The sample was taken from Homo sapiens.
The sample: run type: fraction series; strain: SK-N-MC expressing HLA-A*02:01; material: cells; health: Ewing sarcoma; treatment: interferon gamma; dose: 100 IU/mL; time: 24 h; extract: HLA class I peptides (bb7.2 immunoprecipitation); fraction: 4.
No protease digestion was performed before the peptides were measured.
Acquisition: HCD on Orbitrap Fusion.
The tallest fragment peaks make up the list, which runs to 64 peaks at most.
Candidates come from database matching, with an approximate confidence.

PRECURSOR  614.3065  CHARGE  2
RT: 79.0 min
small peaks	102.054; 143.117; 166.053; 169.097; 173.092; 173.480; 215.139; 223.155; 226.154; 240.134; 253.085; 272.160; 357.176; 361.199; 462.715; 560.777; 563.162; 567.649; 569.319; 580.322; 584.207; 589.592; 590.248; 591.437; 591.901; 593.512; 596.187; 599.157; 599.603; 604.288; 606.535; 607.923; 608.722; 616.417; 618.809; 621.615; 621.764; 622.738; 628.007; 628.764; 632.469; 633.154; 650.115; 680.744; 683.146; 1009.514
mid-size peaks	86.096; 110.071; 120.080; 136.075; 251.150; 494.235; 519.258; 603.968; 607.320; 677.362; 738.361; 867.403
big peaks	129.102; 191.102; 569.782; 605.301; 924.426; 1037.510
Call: HLQDLMEGLTA
Estimated confidence: 99%
Calculated monoisotopic mass: 1226.5965 Da
Intensity explained: 60%
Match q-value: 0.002
Observed mass: 1226.598 Da
Order taken from the database: H1-L2, Q3-D4
Assigned peaks:
1037.510 b9
569.782 b10^2
191.102 y2
924.426 b8
605.301 prec-H2O^2
86.096 Imm-L/I
738.361 b6
607.320 b5
110.071 Imm-H
251.150 b2
867.403 b7
519.258 b9^2
494.235 b4
215.139 internal LT
223.155 a2
560.777 b10-H2O^2
102.054 Imm-E
462.715 b8^2
1009.514 a9
173.092 y2-H2O
272.160 internal GLT
357.176 internal LQD
361.199 b3-H2O